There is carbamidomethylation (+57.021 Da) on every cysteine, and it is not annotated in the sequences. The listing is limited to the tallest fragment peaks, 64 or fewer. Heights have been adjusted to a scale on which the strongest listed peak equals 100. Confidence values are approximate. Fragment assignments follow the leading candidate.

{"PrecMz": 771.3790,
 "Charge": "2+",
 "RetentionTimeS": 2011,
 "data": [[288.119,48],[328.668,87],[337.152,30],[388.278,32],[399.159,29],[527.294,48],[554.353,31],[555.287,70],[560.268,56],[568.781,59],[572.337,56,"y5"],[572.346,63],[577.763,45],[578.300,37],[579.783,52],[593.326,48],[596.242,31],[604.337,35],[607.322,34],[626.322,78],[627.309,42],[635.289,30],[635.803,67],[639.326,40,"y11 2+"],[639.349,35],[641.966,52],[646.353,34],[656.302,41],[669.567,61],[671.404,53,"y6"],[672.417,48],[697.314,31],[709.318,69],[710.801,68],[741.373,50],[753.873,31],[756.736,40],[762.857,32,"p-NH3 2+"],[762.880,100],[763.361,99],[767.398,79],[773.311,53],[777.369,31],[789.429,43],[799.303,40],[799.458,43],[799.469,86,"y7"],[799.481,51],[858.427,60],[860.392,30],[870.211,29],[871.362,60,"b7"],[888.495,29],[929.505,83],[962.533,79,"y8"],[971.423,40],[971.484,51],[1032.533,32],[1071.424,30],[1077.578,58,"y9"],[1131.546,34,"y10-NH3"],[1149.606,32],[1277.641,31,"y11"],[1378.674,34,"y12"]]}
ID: YTEADYQVSPQLK
Confidence in the match: 99%
Close rivals: none
Mods: none
Chemical formula: C69H104N16O24
Error: +1.6 ppm
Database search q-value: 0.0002
Residues the ladder does not order: E3-A4, S9-K13

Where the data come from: Sample source (organism): Candidatus Lokiarchaeum ossiferum. Experimental condition: material: formaldehyde-crosslinked cell lysate; treatment: IgG beads (control); extract: immunoprecipitation, on-bead digest. The sample was digested using trypsin. Instrument for these spectra: timsTOF HT.